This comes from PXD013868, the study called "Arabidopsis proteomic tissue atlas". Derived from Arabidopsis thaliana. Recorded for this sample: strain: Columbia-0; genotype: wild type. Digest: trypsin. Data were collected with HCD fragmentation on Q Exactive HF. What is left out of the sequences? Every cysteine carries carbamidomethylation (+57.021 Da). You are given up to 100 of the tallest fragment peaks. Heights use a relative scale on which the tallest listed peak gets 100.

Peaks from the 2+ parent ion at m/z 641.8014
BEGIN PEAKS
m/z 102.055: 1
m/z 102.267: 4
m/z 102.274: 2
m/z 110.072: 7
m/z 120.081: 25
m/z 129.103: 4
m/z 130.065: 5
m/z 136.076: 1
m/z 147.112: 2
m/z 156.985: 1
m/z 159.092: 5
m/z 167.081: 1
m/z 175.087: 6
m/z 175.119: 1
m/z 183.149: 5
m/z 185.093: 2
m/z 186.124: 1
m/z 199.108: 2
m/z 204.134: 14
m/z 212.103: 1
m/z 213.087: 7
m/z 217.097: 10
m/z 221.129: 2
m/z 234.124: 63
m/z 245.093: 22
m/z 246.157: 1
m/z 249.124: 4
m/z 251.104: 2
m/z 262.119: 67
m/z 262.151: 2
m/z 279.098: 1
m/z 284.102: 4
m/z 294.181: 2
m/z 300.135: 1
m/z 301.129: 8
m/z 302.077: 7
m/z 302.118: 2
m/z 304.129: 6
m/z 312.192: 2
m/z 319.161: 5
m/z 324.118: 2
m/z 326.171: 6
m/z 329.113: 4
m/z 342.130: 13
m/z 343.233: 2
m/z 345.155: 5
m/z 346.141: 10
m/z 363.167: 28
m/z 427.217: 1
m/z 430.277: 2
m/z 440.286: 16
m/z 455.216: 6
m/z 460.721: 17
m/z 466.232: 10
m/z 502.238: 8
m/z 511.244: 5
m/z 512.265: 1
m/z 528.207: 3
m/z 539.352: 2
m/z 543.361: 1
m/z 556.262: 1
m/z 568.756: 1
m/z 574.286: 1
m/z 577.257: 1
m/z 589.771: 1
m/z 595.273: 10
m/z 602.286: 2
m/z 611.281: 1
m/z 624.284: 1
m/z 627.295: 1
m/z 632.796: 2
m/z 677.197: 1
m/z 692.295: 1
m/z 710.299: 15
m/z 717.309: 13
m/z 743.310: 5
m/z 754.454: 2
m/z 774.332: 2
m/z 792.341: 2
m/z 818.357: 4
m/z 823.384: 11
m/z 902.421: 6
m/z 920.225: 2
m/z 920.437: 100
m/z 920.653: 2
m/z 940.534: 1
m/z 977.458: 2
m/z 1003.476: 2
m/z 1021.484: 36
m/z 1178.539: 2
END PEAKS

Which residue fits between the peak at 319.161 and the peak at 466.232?
The spacing of 147.071 matches phenylalanine (F), whose residue mass is 147.068.

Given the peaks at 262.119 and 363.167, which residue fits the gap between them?
The gap is 101.048, which matches threonine (T), residue mass 101.048.

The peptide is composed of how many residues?
A total of 11 residues.

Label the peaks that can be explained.
147.112 (y1+ +K), 204.134 (y2+ +G), 319.161 (y3+ +D), 466.232 (y4+ +F), 595.273 (y5+ +E), 710.299 (y6+ +D), 823.384 (y7+ +L), 920.437 (y8+ +P), 460.721 (y8++), 1021.484 (y9+ +T), 511.244 (y9++), 262.119 (b2+ +NF), 363.167 (b3+ +T), 129.103 (y1-H2O+), 186.124 (y2-H2O+), 577.257 (y5-H2O+), 692.295 (y6-H2O+), 902.421 (y8-H2O+), 1003.476 (y9-H2O+), 502.238 (y9-H2O++), 245.093 (b2-NH3+), 345.155 (b3-H2O+), 346.141 (b3-NH3+), 234.124 (a2+), 632.796 (parent-H2O++), 199.108 (internal TP), 221.129 (internal FT-CO), 249.124 (internal FT), 294.181 (internal TPL-H2O), 312.192 (internal TPL), 326.171 (internal PLD), 427.217 (internal TPLD), 455.216 (internal PLDE), 602.286 (internal PLDEF), 717.309 (internal PLDEFD), 102.055 (immonium E), 120.081 (immonium F)

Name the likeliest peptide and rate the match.
#1 NFTPLDEFDGK | 99%

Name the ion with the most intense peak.
m/z 920.437 is assigned as y8+, that is, the last 8 residues (PLDEFDGK), charge 1+.

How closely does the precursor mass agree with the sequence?
From the calculated m/z, 641.8011, an error of +0.4 ppm follows.

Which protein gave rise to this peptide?
DGCR14-like protein (F17A17.13, Q9S7V6), residues 126 to 136.